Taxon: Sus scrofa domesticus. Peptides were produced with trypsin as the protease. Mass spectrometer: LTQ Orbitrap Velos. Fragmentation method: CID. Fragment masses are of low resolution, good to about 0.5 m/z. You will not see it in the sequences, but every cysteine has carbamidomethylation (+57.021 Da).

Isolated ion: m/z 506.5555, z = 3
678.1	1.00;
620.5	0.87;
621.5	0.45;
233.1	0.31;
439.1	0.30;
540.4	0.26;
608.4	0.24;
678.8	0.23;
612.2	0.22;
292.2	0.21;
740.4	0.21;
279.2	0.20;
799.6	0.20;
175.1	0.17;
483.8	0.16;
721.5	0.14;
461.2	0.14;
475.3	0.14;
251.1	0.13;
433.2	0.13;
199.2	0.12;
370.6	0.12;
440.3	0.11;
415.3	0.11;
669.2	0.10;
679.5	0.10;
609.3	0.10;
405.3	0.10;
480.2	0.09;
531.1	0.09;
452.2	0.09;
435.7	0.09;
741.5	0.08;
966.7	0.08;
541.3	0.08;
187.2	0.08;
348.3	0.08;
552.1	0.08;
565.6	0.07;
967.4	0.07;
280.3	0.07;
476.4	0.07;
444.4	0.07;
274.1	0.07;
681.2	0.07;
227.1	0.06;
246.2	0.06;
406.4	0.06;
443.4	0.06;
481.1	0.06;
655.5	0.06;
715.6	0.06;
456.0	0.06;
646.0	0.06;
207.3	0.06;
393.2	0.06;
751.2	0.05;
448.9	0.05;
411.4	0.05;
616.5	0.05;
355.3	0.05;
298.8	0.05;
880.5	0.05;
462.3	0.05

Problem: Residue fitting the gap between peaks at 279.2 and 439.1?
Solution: Observed difference: 159.9. Matching residue: cysteine (C) with carbamidomethylation. Residue mass: 160.0.

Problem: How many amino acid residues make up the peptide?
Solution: The peptide is 11 residues long.

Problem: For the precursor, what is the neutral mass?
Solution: Evaluating 3 × (m/z − 1.00728) gives 1516.645 Da.

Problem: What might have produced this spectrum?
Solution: {"YDCIPEKCNYR": "99%"}

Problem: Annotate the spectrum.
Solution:
m/z 175.1: y1
m/z 251.1: a2
m/z 279.2: b2
m/z 370.6: y5 2+
m/z 439.1: b3
m/z 440.3: b3 M+1
m/z 452.2: y3
m/z 483.8: y7 2+
m/z 540.4: y8 2+
m/z 552.1: b4
m/z 612.2: y4
m/z 620.5: y9 2+
m/z 678.1: y10 2+
m/z 740.4: y5
m/z 741.5: y5 M+1

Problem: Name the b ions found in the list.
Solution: b2, b3 and b4.